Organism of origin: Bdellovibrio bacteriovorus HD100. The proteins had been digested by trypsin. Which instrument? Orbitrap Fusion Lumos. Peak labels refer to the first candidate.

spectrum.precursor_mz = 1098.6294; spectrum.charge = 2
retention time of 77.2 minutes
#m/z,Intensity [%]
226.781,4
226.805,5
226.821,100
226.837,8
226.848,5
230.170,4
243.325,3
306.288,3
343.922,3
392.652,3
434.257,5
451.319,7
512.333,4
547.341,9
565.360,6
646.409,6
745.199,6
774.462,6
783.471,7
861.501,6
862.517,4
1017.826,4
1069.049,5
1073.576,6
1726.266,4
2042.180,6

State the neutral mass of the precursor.
2195.244 Da [(m/z − 1.00728) × 2].

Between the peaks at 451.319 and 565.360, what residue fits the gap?
Delta = 114.041; match: asparagine (N) (residue mass 114.043).

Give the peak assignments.
451.319 y(1) +K(+304.21), 565.360 y(2) +N, 783.471 y(4) +AF, 434.257 b(1) +(+304.21)-E, 547.341 b(2) +L, 646.409 b(3) +V, 774.462 b(4) +Q, 861.501 b(5) +S, 1073.576 b(7) +PD

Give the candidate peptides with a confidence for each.
(+304.21)-ELVQSPDVQIAFNK(+304.21) [99%]

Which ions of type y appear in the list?
y1, y2 and y4.

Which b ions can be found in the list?
b1, b2, b3, b4, b5 and b7.

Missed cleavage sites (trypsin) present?
No.